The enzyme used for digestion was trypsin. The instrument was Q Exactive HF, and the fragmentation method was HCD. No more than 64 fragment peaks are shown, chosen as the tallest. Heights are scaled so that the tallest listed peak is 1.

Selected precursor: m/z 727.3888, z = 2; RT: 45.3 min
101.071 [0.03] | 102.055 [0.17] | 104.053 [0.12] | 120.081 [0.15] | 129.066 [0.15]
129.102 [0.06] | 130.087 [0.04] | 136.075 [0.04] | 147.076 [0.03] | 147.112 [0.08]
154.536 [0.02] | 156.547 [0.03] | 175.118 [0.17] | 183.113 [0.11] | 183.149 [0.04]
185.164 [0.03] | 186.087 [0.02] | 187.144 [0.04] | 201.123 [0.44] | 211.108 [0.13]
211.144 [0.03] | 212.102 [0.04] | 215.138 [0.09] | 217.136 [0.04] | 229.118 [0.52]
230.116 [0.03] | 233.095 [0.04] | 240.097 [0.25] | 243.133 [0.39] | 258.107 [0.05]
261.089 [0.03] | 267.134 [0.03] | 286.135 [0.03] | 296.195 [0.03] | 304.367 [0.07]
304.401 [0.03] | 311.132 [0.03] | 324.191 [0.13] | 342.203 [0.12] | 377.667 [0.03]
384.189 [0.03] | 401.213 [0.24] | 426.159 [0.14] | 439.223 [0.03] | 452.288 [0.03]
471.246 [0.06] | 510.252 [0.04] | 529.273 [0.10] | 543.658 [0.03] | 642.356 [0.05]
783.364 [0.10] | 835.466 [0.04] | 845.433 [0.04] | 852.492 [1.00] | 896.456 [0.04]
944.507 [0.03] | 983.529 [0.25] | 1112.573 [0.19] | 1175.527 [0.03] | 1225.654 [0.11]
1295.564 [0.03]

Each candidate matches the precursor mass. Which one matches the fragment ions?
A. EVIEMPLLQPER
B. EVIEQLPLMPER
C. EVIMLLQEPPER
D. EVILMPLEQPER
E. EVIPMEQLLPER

Answer A: EVIEMPLLQPER. b and y ions with a match: 11 for A, 8 for B, 6 for C, 7 for D and 6 for E.

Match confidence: 0.99
Assigned peaks: imm. Q (101.071) | a1 (102.055) | imm. M (104.053) | y1 (175.118) | int(PL-CO) (183.149) | a2 (201.123) | b2-H2O (211.108) | int(PL) (211.144) | int(IE-CO) (215.138) | b2 (229.118) | int(EM-CO) (233.095) | int(IE) (243.133) | int(EM) (261.089) | b3-H2O (324.191) | b3 (342.203) | y3-NH3 (384.189) | y3 (401.213) | int(PLLQ) (452.288) | b4 (471.246) | y4 (529.273) | y5 (642.356) | y7-NH3 (835.466) | y7 (852.492) | y8 (983.529) | y9 (1112.573) | y10 (1225.654)